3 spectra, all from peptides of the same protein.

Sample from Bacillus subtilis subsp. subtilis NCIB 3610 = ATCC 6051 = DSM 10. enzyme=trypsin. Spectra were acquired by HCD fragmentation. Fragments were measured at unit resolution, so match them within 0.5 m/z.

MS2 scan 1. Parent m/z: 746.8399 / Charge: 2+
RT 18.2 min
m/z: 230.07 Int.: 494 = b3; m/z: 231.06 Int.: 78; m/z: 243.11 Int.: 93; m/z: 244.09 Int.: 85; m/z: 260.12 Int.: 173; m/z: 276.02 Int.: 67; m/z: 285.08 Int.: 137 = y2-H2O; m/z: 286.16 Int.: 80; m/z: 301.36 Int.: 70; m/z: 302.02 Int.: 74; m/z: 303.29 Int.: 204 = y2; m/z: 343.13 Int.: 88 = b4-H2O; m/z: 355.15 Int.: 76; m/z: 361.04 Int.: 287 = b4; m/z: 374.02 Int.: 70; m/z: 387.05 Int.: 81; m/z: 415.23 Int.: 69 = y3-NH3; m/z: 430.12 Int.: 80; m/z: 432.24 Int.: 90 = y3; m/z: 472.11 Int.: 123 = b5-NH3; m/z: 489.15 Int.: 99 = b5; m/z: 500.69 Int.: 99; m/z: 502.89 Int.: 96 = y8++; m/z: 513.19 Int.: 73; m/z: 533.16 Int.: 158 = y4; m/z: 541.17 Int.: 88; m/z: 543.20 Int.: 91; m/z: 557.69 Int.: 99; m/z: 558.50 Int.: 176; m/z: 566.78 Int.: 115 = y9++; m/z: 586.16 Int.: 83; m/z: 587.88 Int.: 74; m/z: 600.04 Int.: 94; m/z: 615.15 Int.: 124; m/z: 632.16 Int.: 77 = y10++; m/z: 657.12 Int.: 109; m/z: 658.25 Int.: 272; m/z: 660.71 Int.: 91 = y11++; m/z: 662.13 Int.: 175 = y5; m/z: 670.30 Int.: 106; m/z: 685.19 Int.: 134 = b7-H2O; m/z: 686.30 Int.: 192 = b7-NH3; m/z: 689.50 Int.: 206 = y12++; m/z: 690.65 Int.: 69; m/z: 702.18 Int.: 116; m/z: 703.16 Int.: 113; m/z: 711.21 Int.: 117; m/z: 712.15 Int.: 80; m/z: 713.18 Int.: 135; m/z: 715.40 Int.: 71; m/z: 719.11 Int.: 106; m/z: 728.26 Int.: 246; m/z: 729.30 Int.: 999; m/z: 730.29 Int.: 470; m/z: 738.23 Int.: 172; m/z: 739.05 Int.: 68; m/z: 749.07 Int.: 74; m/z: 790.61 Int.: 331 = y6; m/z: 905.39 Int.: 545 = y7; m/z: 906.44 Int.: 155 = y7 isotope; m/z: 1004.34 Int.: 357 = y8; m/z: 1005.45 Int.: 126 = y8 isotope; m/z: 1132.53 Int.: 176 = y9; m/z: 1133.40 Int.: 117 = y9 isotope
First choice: DGGMQVDQETEKR [very strong]

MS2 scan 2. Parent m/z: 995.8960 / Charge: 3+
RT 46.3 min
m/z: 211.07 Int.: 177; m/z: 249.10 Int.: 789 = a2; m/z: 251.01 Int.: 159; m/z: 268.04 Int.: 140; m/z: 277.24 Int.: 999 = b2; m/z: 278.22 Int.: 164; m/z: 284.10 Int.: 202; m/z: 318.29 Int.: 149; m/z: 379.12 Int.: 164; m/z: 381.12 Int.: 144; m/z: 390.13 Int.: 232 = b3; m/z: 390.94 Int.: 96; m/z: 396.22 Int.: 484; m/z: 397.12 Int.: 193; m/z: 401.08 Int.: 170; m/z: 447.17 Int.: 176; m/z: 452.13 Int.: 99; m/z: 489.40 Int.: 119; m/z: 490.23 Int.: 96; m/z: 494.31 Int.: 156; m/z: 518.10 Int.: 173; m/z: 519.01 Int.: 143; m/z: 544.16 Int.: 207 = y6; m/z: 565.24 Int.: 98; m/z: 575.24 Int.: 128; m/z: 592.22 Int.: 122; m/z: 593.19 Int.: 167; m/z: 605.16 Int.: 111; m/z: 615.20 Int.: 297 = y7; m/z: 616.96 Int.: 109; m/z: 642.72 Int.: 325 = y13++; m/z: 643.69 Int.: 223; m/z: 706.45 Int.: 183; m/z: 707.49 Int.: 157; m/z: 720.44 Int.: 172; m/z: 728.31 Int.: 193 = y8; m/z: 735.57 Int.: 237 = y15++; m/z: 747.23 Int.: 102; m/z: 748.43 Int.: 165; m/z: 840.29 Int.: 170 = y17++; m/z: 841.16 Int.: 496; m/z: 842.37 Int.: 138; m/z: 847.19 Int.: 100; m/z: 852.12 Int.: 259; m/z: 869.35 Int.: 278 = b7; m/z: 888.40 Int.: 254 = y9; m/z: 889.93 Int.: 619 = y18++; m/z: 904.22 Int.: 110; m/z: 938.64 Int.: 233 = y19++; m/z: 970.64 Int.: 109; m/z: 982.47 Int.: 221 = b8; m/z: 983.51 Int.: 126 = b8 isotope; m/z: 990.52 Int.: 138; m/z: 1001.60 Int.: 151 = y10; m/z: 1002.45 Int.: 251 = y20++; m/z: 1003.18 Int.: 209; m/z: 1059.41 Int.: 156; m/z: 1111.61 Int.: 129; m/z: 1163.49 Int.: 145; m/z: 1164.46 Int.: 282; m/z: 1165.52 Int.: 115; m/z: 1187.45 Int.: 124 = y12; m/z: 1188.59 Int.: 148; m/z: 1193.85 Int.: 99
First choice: IYIVDQHLKPVPIGKPGELC[+57.0215]IAGAGLAR [very strong]

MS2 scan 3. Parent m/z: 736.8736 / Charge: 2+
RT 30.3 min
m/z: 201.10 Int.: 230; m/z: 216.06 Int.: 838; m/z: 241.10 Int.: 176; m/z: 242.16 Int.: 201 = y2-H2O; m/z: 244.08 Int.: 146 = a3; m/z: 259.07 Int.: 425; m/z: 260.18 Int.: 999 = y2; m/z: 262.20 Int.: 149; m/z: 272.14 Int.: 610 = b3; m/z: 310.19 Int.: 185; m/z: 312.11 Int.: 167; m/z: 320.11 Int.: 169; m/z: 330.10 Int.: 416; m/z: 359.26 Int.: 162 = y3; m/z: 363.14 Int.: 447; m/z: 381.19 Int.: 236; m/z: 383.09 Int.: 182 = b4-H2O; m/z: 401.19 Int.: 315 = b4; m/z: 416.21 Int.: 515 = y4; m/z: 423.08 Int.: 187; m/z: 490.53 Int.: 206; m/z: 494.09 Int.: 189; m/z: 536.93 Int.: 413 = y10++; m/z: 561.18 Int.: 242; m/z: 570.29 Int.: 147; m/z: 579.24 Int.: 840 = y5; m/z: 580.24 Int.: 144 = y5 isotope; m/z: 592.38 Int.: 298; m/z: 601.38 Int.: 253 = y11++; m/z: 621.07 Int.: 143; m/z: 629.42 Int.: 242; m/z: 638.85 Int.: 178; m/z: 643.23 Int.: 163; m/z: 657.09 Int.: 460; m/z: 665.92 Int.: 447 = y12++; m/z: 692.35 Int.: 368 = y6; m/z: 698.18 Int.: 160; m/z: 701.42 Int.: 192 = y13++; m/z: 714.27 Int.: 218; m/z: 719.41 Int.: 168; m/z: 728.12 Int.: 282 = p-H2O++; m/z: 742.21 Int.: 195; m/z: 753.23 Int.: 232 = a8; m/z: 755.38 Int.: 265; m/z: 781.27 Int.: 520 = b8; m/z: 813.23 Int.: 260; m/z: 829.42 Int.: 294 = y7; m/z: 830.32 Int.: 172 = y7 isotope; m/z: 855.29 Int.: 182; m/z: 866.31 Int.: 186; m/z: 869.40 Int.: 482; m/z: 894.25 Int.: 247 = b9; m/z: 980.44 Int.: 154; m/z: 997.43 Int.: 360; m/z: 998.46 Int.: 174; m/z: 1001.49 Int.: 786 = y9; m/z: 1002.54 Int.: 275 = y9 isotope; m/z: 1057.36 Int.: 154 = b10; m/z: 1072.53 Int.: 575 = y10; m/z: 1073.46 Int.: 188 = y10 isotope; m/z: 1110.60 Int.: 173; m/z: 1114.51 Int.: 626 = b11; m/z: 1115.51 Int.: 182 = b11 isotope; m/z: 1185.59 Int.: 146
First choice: AAEEAGDHIYGVIK [very strong]

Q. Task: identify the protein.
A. Polyketide synthase PksN (pksN, O31782).